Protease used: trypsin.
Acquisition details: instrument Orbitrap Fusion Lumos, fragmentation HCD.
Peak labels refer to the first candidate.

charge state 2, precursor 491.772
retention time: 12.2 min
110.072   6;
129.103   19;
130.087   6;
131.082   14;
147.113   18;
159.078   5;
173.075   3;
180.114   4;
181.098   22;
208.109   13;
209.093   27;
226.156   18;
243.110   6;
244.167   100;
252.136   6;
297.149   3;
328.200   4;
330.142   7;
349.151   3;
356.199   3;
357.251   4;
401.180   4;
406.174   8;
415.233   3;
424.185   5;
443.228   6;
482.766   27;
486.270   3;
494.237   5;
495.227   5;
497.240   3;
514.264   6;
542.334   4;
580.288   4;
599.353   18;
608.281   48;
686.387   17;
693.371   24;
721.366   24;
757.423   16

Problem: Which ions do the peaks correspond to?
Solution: y2 at 244.167; b7-H2O at 608.281; p-H2O++ at 482.766; b2-NH3 at 209.093; b8-H2O at 721.366; y1-H2O at 129.103; y6 at 599.353; y2-H2O at 226.156; y1 at 147.113; y7 at 686.387; y8 at 757.423; int AS-CO at 131.082; b2-H2O at 208.109; int SGAN at 330.142; y1-NH3 at 130.087; int GAN at 243.110; int AS at 159.078; b6-H2O at 494.237; b5-NH3 at 424.185; b6-NH3 at 495.227; y5 at 542.334; y3 at 357.251

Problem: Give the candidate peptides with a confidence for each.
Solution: QPASGANIPK, probability 99%